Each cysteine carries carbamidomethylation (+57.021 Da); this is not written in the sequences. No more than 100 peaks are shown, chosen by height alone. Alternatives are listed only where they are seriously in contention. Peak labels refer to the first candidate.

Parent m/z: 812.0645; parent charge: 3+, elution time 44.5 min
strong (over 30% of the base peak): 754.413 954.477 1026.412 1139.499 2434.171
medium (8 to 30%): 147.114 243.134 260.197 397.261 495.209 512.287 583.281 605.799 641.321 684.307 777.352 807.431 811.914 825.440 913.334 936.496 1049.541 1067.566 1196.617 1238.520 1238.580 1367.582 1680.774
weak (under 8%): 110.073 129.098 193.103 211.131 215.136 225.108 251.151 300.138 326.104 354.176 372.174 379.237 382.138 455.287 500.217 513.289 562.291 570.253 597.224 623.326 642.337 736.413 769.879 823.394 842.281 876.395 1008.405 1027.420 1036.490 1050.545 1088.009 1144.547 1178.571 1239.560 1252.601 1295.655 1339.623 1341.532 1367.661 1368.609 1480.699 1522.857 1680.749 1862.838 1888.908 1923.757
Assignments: 110.073 is imm(H), 147.114 is y(1), 243.134 is internal EL, 251.151 is internal HL, 260.197 is y(2), 372.174 is internal ELE, 382.138 is internal EN[Deamidated]H, 397.261 is y(3), 455.287 is internal LLVE, 512.287 is y(4), 513.289 is y(4) M+1, 570.253 is b(11)^2, 623.326 is y(5)-H2O, 641.321 is y(5), 684.307 is b(13)^2, 736.413 is y(6)-H2O, 754.413 is y(6), 807.431 is y(7)-H2O, 825.440 is y(7), 842.281 is b(8), 913.334 is b(9), 936.496 is y(8)-H2O, 954.477 is y(8), 1008.405 is b(10)-H2O, 1026.412 is b(10), 1027.420 is b(10) M+1, 1067.566 is y(9), 1088.009 is b(20)^2, 1139.499 is b(11), 1144.547 is b(21)^2, 1196.617 is y(10), 1238.580 is b(12), 1339.623 is a(13), 1367.582 is b(13), 1480.699 is b(14), 1680.774 is b(16), 2434.171 is precursor
ID: DSNDGSEHALLVELEALEN[Deamidated]HLK, 0.98
Modified residues: deamidation on N19 | Molecular formula: C103H164N28O40 | Bonds covered: 14 of 21 | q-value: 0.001 | Source protein: Glutathione S-transferase DHAR1, mitochondrial (DHAR1, Q9FWR4) | Protein positions: 114-135 | Protein's organism: Arabidopsis thaliana | Residues the ladder does not order: D1-H8

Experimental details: The sample derives from Arabidopsis thaliana. Peptides were generated by digestion with trypsin. Recorded on TripleTOF 5600.